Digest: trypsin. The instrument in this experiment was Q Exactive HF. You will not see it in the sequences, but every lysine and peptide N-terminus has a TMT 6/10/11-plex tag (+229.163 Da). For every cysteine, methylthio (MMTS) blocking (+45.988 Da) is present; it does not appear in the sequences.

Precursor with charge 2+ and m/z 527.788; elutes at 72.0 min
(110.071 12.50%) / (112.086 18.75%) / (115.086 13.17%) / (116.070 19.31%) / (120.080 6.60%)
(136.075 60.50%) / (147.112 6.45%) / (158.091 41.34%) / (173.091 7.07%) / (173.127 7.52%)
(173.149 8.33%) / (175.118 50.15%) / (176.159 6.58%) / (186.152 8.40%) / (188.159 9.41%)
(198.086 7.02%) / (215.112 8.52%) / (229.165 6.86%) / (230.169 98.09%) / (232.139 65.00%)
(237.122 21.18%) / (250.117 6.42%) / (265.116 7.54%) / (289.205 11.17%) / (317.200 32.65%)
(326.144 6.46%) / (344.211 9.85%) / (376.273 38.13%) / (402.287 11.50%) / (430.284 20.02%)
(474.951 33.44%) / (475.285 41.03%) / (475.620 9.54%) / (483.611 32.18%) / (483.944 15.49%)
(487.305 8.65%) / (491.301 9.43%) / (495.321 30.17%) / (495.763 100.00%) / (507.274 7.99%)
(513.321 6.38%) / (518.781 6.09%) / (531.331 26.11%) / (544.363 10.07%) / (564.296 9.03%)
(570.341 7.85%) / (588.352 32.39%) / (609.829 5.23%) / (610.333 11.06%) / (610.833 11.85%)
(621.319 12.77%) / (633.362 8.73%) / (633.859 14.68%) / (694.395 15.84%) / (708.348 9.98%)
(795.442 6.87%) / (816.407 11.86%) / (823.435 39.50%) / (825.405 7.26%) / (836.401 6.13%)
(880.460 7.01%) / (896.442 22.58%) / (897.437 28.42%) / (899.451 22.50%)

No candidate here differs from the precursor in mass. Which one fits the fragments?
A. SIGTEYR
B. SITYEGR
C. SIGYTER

(B)
Matched b and y ions per candidate: 6 for A, 8 for B and 5 for C.

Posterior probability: 99%
Peak annotations:
230.169 → tag ion
232.139 → y2
136.075 → immonium Y
175.118 → y1
158.091 → y1-17
823.435 → b5
317.200 → b1
531.331 → b3
430.284 → b2
112.086 → immonium R-17
694.395 → b4
402.287 → a2
289.205 → a1
215.112 → y2-17
880.460 → b6
795.442 → a5
513.321 → b3-18
518.781 → precursor-18^2+